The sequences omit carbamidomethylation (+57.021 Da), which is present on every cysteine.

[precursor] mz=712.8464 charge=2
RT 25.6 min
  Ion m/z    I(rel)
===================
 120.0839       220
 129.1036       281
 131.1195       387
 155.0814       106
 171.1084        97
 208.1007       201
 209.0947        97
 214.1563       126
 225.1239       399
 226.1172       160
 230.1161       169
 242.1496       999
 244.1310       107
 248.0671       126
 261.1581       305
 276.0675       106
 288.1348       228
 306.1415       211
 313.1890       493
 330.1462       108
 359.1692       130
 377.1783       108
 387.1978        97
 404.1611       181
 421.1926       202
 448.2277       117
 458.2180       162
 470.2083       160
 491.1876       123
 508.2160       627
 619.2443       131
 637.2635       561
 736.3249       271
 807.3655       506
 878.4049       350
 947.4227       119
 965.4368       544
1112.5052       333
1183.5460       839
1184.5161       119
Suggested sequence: LQAFSAAVESCNK
Confidence: very strong
PTMs: only the fixed ones; Formula: C60H97N17O21S; Calculated mass: 1423.6766 Da; Matched intensity: 72%; Organism: Oryctolagus cuniculus
Fragment annotation: 261.1581 -> y(2), 421.1926 -> y(3), 508.2160 -> y(4), 637.2635 -> y(5), 736.3249 -> y(6), 807.3655 -> y(7), 878.4049 -> y(8), 965.4368 -> y(9), 1112.5052 -> y(10), 1183.5460 -> y(11), 242.1496 -> b(2), 313.1890 -> b(3), 129.1036 -> y(1)-H2O, 244.1310 -> y(2)-NH3, 404.1611 -> y(3)-NH3, 491.1876 -> y(4)-NH3, 619.2443 -> y(5)-H2O, 947.4227 -> y(9)-H2O, 225.1239 -> b(2)-NH3, 214.1563 -> a(2), 230.1161 -> SAA internal

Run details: Material from Oryctolagus cuniculus was analysed. Sample conditions: strain: paternal line R; material: seminal plasma; extract: 1D SDS-PAGE gel slices, in-gel trypsin digest. Peptides were produced with trypsin as the protease. Acquired on TripleTOF 5600.